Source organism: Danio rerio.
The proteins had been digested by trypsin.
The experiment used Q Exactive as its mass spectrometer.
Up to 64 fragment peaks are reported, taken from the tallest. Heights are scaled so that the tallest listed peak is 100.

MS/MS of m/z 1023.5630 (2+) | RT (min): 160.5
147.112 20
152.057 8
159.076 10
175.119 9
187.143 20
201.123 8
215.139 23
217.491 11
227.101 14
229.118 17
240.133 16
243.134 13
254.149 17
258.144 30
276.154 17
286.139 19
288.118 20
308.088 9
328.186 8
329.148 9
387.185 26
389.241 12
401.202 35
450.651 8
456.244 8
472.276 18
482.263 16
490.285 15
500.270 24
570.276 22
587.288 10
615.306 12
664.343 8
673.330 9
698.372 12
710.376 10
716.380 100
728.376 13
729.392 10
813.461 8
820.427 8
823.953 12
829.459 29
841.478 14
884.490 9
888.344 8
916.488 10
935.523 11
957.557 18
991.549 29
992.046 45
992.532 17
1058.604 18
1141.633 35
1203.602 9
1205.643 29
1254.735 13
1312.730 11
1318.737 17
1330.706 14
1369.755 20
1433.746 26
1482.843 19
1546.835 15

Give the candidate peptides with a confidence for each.
LTGEVLDIM[Oxidation]TKLPETIEK, probability 0.90

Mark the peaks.
mz,ion
716.380,y6
992.046,precursor-CH4SO^2 iso1
401.202,b4
258.144,y2-H2O
1205.643,y10
991.549,precursor-CH4SO^2
829.459,y7
387.185,TGEV internal
1433.746,y12
500.270,b5
215.139,b2
570.276,PETIE internal
187.143,a2
288.118,TGE internal
1369.755,y12-CH4SO
147.112,y1
1482.843,y13-CH4SO
286.139,GEV internal
957.557,y8
472.276,y4-H2O
1058.604,y9
254.149,b3-H2O
1318.737,y11
229.118,EV internal
276.154,y2
482.263,b5-H2O
490.285,y4
1546.835,y13
1330.706,b12
227.101,PE internal
243.134,IE internal
728.376,b7
698.372,y6-H2O
389.241,y3
1312.730,b12-H2O
159.076,TG internal
710.376,b7-H2O
916.488,y16^2
884.490,y16-CH4SO^2
328.186,VLD internal
820.427,b15-H2O^2
201.123,EV-CO internal

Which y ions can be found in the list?
y1, y2, y3, y4, y6, y7, y8, y9, y10, y11, y12, y13 and y16.

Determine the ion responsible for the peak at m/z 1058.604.
m/z 1058.604 = y9; the last 9 residues (TKLPETIEK), charge 1+.